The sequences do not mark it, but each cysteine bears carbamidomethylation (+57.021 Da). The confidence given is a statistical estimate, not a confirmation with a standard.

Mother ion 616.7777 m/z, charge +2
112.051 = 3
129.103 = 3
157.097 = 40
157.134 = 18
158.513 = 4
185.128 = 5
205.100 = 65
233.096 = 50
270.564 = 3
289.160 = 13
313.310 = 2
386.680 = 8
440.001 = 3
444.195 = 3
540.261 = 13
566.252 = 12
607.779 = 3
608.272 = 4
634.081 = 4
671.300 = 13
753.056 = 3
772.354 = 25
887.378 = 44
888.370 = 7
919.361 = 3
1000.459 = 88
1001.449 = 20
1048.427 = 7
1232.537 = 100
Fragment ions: 289.160 = y3, 540.261 = y5, 671.300 = y6, 772.354 = y7, 386.680 = y7 2+, 887.378 = y8, 444.195 = y8 2+, 1000.459 = y9, 566.252 = y10 2+, 233.096 = b2, 205.100 = a2, 607.779 = precursor-H2O 2+, 608.272 = precursor-NH3 2+
Shortlist:
  TMLDTMNHGGR	99%
Modified residues: none
Elemental formula: C48H81N17O17S2
Monoisotopic mass: 1231.5438 Da
Bonds covered: 7 of 10
Protein: L-threonine 3-dehydrogenase (tdh, Q8XEJ1)
Residues: 248-258
Organism: Escherichia coli
Neutral mass: 1231.541 Da
Order not shown by the fragments: N7-H8, G9-R11

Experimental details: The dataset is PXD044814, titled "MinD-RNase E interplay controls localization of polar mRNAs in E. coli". Sample origin: Escherichia coli. Recorded for this sample: strain: chi1488 (minicell-producing); material: minicells (cell poles); extract: anti-GFP pull-down of MS2-GFP-bound RNA, on-bead tryptic digest. Digest: trypsin. Acquired on Q Exactive Plus. Multiply charged fragments may be listed at their singly charged m/z, since the data were charge-deconvoluted.